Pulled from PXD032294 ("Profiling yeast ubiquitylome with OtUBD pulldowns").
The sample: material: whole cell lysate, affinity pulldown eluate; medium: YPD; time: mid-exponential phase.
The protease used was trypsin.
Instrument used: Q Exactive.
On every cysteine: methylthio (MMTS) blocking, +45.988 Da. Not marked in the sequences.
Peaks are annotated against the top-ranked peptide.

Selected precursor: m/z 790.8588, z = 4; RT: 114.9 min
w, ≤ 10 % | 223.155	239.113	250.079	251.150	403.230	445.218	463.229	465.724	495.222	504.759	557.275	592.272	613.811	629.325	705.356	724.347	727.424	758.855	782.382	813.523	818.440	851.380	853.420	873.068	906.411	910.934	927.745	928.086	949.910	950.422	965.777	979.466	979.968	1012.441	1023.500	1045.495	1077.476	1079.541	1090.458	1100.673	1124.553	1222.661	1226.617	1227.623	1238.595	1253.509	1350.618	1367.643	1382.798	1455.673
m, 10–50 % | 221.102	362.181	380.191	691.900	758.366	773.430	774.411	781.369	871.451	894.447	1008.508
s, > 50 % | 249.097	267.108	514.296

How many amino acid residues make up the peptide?
Length: 27 residues.

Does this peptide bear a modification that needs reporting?
Yes, this peptide carries oxidation on M9 and deamidation on N13.

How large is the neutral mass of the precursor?
Evaluating 4 × (m/z − 1.00728) gives 3159.406 Da.

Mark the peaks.
internal-HL-CO = 223.155, a2 = 239.113, b2-H2O = 249.097, internal-HL = 251.150, b2 = 267.108, b3-H2O = 362.181, b3 = 380.191, b4-H2O = 463.229, internal-HIED = 495.222, y8++ = 504.759, y4 = 514.296, b5-H2O = 592.272, y10++ = 613.811, y5 = 629.325, y6 = 758.366, y14++ = 853.420, y7 = 871.451, y15++ = 910.934, y24+++ = 927.745, y24+++ 13C = 928.086, y16++ = 979.466, y16++ 13C = 979.968, y8 = 1008.508, y9 = 1079.541, y10 = 1226.617, y10 13C = 1227.623, y12 = 1455.673

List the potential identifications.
{"EHLTEGGNM(ox)AFHN(deam)HLNDFAHIEDPLER": 0.90}

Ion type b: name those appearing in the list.
b2 and b3.